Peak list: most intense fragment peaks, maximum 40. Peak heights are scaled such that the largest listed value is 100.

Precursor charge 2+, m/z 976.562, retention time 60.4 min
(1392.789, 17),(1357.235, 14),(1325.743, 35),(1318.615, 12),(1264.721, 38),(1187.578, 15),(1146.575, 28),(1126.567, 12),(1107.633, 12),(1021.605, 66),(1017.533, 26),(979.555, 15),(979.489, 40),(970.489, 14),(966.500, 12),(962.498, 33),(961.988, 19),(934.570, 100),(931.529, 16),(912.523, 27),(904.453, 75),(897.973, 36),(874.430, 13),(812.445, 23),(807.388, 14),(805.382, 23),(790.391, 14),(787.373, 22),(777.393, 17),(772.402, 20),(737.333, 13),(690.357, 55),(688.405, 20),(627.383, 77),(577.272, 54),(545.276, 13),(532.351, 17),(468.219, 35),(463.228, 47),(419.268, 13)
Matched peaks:
ion	m/z
y9	934.570
y6	627.383
y10	1021.605
y13	1264.721
b13	1325.743
b6	688.405
y14	1392.789
b9	931.529
Hits:
1. LGLYIQGSVSPPLPGVNIK, highly likely, 90%
Modifications: none
Elemental formula: C91H150N22O25
Theoretical neutral mass: 1951.1142 Da
Explained intensity: 32%
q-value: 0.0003
Observed mass: 1951.109 Da
Residues whose order the peaks leave open: L1-I5, G7-V9, P11-L13, P14-K19

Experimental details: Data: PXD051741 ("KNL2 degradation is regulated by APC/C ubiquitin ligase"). The analysed material came from Arabidopsis thaliana. Recorded for this sample: extract: IgG bead affinity purification, in-gel tryptic digest. Enzyme: trypsin. Instrument | maXis.